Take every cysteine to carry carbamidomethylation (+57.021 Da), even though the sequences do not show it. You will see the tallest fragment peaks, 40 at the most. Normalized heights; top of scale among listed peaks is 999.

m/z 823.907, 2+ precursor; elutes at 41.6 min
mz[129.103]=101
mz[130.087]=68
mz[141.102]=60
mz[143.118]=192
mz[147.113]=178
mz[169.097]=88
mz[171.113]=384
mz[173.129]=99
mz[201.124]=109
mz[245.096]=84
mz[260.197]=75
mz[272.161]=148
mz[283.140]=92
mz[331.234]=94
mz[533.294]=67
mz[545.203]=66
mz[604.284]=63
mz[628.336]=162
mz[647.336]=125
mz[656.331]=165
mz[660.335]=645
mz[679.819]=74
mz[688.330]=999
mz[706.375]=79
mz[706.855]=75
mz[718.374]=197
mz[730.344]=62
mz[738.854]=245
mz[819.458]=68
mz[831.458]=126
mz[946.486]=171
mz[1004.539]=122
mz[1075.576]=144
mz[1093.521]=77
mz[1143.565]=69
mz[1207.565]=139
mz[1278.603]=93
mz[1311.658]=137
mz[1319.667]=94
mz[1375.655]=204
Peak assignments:
147.11: y1
260.20: y2
331.23: y3
533.29: y5
647.34: y6
718.37: y7
831.46: y8
946.49: y9
1093.52: y10
1207.57: y11
604.28: y11(2+)
1278.60: y12
1375.66: y13
688.33: y13(2+)
738.85: y14(2+)
171.11: b2
272.16: b3
129.10: y1-18
130.09: y1-17
1143.57: y11-64
1311.66: y13-64
656.33: y13-64(2+)
679.82: y13-17(2+)
706.86: y14-64(2+)
730.34: y14-17(2+)
143.12: a2
141.10: internal PA-28
169.10: internal PA
173.13: internal VT-28
201.12: internal VT
283.14: internal PAN
545.20: internal PANM[Oxidation]D
Peptide call: AVTPANM[Oxidation]DLANSDALK
Match probability: 99%
Modified residues: oxidation on M7 | Molecular formula: C68H115N19O26S | Calculated mass: 1645.7981 Da | Share of listed intensity explained: 78% | Source protein: Dynamin-2 (DNM2, P50570) | Residues: 173-188 | Species: Homo sapiens

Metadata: The biological material was derived from Homo sapiens. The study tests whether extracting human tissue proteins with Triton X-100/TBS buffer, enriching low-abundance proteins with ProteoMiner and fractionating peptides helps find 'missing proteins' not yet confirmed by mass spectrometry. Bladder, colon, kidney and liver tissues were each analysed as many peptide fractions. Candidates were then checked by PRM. Sample details: material: bladder tissue; method: LC-MS/MS, Q Exactive HF. Fragmentation was done with HCD.